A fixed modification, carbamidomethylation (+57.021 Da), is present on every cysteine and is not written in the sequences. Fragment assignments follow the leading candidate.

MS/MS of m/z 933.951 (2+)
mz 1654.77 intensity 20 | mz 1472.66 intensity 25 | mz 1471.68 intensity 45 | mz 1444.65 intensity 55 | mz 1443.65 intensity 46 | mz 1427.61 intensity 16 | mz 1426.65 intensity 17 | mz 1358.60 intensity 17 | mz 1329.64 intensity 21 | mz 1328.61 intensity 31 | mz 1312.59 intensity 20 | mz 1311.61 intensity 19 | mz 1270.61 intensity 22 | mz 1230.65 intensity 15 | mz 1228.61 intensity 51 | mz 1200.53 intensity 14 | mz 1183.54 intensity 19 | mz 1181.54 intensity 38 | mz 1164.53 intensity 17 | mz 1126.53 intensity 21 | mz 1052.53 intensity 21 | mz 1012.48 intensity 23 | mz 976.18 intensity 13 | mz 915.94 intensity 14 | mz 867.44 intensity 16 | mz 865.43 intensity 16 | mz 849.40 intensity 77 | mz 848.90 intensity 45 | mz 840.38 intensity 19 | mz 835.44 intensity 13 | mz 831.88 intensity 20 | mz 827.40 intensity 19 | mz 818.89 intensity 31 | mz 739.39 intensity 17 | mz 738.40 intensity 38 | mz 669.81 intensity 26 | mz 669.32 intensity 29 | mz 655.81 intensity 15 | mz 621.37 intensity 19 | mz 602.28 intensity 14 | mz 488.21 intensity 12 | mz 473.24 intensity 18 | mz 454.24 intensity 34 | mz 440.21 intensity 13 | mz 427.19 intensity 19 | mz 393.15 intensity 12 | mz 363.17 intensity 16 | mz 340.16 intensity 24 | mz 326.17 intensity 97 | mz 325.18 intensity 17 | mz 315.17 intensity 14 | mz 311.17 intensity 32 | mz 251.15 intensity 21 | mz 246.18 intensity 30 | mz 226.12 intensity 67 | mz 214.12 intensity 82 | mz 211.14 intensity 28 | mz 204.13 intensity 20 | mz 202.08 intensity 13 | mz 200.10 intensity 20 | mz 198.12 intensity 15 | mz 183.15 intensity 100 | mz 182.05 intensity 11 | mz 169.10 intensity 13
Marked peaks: 246.18: y2 +VK, 621.37: y5 +FLD, 865.43: y7 +DE, 1012.48: y8 +F, 1126.53: y9 +N, 1270.61: y11 +GS, 1471.68: y13 +NS, 848.90: y15(2+) +PQ, 840.38: y15-NH3(2+), 849.40: y15(2+)+i
Rank 1: AVPQNSGSNFDEFLDVK
Confidence in the match: 90%
Modified residues: none
Chemical formula: C82H123N21O29
Share of listed intensity explained: 18%
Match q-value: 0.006

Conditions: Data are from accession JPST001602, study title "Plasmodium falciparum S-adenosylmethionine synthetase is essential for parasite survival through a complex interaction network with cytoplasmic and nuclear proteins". Experimental condition: organism: Plasmodium falciparum; strain: NF54; extract: streptavidin pull-down of biotinylated proteins; method: nanoLC-MS/MS Orbitrap Exploris 480 DDA positive mode. Proteins were proteolysed with trypsin. Fragmentation was carried out by HCD.